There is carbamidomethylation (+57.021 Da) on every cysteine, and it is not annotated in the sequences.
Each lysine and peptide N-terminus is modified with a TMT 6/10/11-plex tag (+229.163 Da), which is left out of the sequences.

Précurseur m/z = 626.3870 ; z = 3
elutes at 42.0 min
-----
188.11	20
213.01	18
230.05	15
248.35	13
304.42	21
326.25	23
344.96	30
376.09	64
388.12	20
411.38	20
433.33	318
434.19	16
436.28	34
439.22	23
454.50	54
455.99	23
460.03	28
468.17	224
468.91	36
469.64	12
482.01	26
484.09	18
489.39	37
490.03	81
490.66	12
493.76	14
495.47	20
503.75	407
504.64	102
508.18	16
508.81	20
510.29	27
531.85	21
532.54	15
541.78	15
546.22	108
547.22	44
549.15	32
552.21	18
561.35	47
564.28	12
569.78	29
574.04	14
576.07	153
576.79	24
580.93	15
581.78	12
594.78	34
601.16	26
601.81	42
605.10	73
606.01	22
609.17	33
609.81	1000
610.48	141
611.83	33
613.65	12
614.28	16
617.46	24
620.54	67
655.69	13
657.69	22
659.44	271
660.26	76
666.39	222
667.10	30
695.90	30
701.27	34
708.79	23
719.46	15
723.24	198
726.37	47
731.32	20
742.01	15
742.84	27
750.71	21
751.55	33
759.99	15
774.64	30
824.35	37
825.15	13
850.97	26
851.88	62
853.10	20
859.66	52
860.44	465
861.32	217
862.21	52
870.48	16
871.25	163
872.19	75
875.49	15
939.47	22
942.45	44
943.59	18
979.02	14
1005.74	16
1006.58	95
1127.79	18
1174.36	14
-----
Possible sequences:
- YKGQAPDLIGK (0.99)
Elemental formula: C78[13C]12H148N17[15N]3O22; Calculated monoisotopic mass: 1876.1391 Da; Bonds covered: 6 of 10; Measured neutral mass: 1876.139 Da; Stretches of unproven order: Y1-Q4, P6-D7
Marked peaks: 433.33 [y2 +GK]; 546.22 [y3 +I]; 659.44 [y4 +L]; 871.25 [y6 +PD]; 436.28 [y6^2]; 942.45 [y7 +A]; 468.17 [b4^2]; 1006.58 [b5 +A]; 503.75 [b5^2]; 609.81 [b7^2 +PD]; 666.39 [b8^2 +L]; 723.24 [b9^2 +I]; 751.55 [b10^2 +G]; 434.19 [y2 iso1]; 547.22 [y3 iso1]; 660.26 [y4 iso1]; 872.19 [y6 iso1]; 943.59 [y7 iso1]

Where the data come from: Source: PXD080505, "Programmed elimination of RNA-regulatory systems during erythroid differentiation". Species listed for the study: Homo sapiens and Mus musculus. The sample: material: sorted blood reticulocytes; method: TMT multiplexed, SPS-MS3 with FAIMS; fraction: BPRP fraction 03. Peptides were generated by digestion with trypsin. Ions fragmented via CID. Fragments were measured at unit resolution, so match them within 0.5 m/z.